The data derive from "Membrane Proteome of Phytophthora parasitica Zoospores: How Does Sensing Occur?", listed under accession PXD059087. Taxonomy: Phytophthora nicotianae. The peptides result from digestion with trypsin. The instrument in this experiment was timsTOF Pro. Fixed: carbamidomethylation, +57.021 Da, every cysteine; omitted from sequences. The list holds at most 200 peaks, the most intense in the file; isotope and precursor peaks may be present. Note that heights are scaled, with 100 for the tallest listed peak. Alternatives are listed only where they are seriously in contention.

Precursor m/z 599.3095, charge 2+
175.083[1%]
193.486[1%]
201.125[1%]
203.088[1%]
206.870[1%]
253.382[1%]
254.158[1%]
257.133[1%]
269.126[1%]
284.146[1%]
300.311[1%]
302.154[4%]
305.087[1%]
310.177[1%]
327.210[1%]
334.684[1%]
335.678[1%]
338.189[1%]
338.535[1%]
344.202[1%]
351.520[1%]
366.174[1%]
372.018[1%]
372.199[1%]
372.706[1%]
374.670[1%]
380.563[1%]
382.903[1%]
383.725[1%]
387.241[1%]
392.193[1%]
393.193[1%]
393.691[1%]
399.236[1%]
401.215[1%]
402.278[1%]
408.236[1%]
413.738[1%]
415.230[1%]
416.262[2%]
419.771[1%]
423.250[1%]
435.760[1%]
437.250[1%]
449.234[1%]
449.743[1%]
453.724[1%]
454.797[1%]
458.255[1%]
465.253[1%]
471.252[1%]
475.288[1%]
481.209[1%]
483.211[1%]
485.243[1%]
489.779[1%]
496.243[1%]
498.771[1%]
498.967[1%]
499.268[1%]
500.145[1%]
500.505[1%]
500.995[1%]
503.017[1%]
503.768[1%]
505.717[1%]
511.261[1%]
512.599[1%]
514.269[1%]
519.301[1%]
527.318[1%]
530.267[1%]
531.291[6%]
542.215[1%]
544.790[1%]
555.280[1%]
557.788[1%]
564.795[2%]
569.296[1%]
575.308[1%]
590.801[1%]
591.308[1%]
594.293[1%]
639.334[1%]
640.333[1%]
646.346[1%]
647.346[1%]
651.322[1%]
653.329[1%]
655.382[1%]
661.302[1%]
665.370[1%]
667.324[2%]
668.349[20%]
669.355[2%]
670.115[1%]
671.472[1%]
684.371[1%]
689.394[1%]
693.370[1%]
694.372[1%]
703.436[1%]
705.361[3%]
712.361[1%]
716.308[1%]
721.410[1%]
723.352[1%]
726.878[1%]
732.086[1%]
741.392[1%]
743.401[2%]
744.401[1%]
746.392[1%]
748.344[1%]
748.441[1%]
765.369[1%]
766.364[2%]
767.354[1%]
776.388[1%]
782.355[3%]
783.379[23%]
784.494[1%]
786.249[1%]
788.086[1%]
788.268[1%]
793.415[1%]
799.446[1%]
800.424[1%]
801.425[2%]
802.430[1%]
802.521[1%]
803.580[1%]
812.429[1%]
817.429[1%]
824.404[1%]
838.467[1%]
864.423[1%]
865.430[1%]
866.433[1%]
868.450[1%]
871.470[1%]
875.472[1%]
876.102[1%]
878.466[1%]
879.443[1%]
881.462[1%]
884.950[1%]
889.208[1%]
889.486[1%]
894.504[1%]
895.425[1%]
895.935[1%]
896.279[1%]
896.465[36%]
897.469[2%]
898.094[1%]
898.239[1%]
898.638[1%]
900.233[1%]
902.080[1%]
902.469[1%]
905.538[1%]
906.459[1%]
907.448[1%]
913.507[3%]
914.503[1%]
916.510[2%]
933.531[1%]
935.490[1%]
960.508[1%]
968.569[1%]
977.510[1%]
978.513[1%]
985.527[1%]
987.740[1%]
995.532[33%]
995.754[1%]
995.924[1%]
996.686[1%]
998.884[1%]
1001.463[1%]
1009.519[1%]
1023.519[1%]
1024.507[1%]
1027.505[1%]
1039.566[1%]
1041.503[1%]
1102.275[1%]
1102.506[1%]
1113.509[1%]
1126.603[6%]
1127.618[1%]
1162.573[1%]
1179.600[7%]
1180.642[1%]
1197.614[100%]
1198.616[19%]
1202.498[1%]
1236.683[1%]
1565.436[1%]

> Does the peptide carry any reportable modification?
No modification to report.

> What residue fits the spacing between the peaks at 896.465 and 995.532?
The peaks are 99.067 apart, matching valine (V) with residue mass 99.068.

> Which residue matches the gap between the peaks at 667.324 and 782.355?
Observed 115.031, residue mass 115.027, matched to aspartate (D).

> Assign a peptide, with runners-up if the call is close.
AMVLDHDLQR (very strong)

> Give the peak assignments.
1197.61	precursor
896.47	y7
995.53	y8
783.38	y6
668.35	y5
1198.62	precursor isotope
531.29	y4
302.15	b3
782.36	b7
897.47	y7 isotope
416.26	y3
667.32	b6
669.36	y5 isotope
392.19	y6++
651.32	y5-NH3
879.44	y7-NH3
765.37	y6-H2O
977.51	y8-H2O
334.68	y5++
590.80	precursor-NH3++
978.51	y8-H2O isotope
555.28	y9-NH3++
530.27	b5
203.09	b2
399.24	y3-NH3
639.33	a6
284.15	b3-H2O
514.27	y4-NH3
481.21	int(LDHD)
344.20	int(MVL)